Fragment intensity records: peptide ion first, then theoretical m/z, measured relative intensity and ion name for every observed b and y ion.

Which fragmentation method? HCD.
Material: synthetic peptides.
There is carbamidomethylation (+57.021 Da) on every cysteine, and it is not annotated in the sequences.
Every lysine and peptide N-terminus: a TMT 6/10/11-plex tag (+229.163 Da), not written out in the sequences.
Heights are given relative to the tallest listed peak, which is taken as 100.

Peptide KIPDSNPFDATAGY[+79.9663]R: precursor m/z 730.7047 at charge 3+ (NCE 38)
175.119	14	y1+
294.218	21	b1++
350.760	27	b2++
399.286	2	b3++
418.149	2	y2+
456.800	100	b4++
475.170	8	y3+
500.316	18	b5++
539.224	6	y9++
546.207	14	y4+
557.337	64	b6++
587.428	20	b1+
605.863	14	b7++
647.255	15	y5+
679.398	6	b8++
700.512	13	b2+
718.292	43	y6+
736.911	29	b9++
772.430	7	b10++
822.953	2	b11++
833.319	23	y7+
912.592	6	b4+
980.387	11	y8+
999.624	2	b5+
1008.498	3	b14++
1077.440	19	y9+
1113.667	10	b6+
1191.483	1	y10+
1278.515	9	y11+
1490.595	5	y13+

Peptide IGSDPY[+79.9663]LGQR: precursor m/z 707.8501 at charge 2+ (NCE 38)
175.119	36	y1+
303.178	9	y2+
343.254	24	b1+
360.199	10	y3+
400.276	8	b2+
473.283	4	y4+
487.308	7	b3+
602.335	100	b4+
813.365	65	y6+
942.417	4	b6+
1055.501	2	b7+
1072.446	5	y9+
1112.523	1	b8+
1240.581	3	b9+

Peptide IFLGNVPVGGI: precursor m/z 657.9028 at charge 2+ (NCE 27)
132.102	5	y1+
189.123	2	y2+
246.145	7	y3+
343.254	1	b1+
345.213	1	y4+
442.266	73	y5+
490.323	1	b2+
541.334	2	y6+
603.407	4	b3+
660.428	3	b4+
774.471	33	b5+
873.540	100	b6+
1069.661	11	b8+
1126.682	2	b9+
1183.704	2	b10+